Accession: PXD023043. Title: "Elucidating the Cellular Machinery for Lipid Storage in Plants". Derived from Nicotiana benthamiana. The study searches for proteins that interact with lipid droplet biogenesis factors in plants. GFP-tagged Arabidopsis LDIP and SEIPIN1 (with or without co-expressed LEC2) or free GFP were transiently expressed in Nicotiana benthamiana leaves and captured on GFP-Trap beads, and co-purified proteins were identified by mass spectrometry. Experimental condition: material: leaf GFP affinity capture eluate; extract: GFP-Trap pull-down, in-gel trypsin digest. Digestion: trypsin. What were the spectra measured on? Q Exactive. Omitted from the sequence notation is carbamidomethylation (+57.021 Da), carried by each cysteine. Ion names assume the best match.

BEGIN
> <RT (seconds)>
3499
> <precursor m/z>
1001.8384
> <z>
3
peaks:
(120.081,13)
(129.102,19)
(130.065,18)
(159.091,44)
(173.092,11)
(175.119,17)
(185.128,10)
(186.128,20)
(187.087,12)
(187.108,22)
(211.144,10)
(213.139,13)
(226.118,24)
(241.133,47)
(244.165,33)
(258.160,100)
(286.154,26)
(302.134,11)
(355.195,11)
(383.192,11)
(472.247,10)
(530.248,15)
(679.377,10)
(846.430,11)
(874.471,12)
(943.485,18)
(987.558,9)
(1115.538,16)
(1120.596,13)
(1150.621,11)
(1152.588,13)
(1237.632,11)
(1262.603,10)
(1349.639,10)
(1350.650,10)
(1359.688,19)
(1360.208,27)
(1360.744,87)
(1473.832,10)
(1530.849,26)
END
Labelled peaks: 120.081: imm. F; 129.102: y_1-H2O; 159.091: imm. W; 244.165: y_2; 258.160: a_2; 286.154: b_2; 355.195: y_3-NH3; 472.247: y_8++; 846.430: y_7; 943.485: y_8; 1115.538: y_10; 1262.603: y_11; 1349.639: y_12; 1350.650: y_12 isotope; 1359.688: y_26++
Suggested sequence: WVSGTGIEAIGDKLLNSFDGPPTFEQPK
Chance of being right: 90%
Runners-up: none
Calculated mass: 3002.5026 Da; Mass error: -3.1 ppm; Intensity explained: 43%; Backbone bonds with an ion: 7 of 27; Precursor neutral mass: 3002.493 Da; Residues the ladder does not order: W1-V2, S3-N16, D19-G20, P22-Q26, P27-K28